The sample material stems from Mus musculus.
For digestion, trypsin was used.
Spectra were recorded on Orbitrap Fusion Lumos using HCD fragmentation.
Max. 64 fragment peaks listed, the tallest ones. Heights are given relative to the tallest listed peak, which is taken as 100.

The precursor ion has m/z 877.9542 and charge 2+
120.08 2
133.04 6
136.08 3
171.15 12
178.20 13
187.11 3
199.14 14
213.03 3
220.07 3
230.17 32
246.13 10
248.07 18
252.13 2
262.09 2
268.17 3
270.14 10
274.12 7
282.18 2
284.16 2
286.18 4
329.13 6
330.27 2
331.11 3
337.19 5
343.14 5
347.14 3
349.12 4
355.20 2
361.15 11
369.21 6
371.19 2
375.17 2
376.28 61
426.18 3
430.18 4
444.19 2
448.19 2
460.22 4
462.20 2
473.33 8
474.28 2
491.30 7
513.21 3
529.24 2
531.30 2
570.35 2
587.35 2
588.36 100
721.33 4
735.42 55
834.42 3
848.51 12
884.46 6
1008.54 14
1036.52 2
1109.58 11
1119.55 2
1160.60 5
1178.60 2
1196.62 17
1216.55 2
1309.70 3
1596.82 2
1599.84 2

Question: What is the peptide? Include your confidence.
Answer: VVSC[Carbamidomethyl]LSTC[Carbamidomethyl]IFPDK[TMT6plex] 99%

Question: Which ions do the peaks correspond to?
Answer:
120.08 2 imm(F)
133.04 6 imm(C(cam))
136.08 3 n/a
171.15 12 a2
178.20 13 n/a
187.11 3 VS internal
199.14 14 b2
213.03 3 n/a
220.07 3 SC[Carbamidomethyl]-CO internal
230.17 32 tag ion
246.13 10 C[Carbamidomethyl]L-CO internal
248.07 18 SC[Carbamidomethyl] internal
252.13 2 n/a
262.09 2 TC[Carbamidomethyl] internal
268.17 3 b3-H2O
270.14 10 n/a
274.12 7 C[Carbamidomethyl]L internal
282.18 2 n/a
284.16 2 n/a
286.18 4 b3
329.13 6 VSC[Carbamidomethyl]-H2O internal
330.27 2 n/a
331.11 3 STC[Carbamidomethyl]-H2O internal
337.19 5 n/a
343.14 5 SC[Carbamidomethyl]L-H2O internal
347.14 3 VSC[Carbamidomethyl] internal
349.12 4 STC[Carbamidomethyl] internal
355.20 2 n/a
361.15 11 SC[Carbamidomethyl]L internal
369.21 6 n/a
371.19 2 n/a
375.17 2 TC[Carbamidomethyl]I internal
376.28 61 y1
426.18 3 n/a
430.18 4 n/a
444.19 2 n/a
448.19 2 SC[Carbamidomethyl]LS internal
460.22 4 VSC[Carbamidomethyl]L internal
462.20 2 C[Carbamidomethyl]LST internal
473.33 8 n/a
474.28 2 y2-NH3
491.30 7 y2
513.21 3 n/a
529.24 2 n/a
531.30 2 n/a
570.35 2 y3-H2O
587.35 2 n/a
588.36 100 y3
721.33 4 n/a
735.42 55 y4
834.42 3 n/a
848.51 12 y5
884.46 6 n/a
1008.54 14 y6
1036.52 2 n/a
1109.58 11 y7
1119.55 2 n/a
1160.60 5 n/a
1178.60 2 y8-H2O
1196.62 17 y8
1216.55 2 n/a
1309.70 3 y9
1596.82 2 n/a
1599.84 2 n/a

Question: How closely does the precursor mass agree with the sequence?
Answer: The mass error is -0.4 ppm, as the calculated m/z is 877.9546.

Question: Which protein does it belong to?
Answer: GDP-L-fucose synthase (Gfus, P23591), residues 109 to 121.